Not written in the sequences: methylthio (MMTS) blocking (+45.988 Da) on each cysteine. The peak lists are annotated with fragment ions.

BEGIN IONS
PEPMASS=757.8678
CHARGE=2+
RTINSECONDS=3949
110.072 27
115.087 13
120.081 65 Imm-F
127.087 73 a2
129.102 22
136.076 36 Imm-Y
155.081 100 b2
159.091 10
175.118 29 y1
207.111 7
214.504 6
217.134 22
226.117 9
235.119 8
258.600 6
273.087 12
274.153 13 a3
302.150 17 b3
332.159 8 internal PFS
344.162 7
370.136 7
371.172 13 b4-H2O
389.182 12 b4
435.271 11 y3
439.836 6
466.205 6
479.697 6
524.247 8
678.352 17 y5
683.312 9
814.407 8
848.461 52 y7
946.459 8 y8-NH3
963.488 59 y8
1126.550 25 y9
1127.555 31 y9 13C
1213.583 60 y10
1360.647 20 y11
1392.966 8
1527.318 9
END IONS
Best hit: GPFSYDGINEFLR
Conf.: very high
Could also be: none in contention
Modifications: none; Chemical formula: C70H99N17O21; Calculated monoisotopic mass: 1513.7201 Da; Mass error: +0.6 ppm; Share of listed intensity explained: 75%; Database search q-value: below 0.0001; Source protein: protein disulfide-isomerase (LOC103523841, A0A3Q0JKU9)

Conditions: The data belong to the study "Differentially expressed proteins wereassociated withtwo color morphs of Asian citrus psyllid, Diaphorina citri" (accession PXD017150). The sample originates from Diaphorina citri. Digestion: trypsin. Recorded on Q Exactive.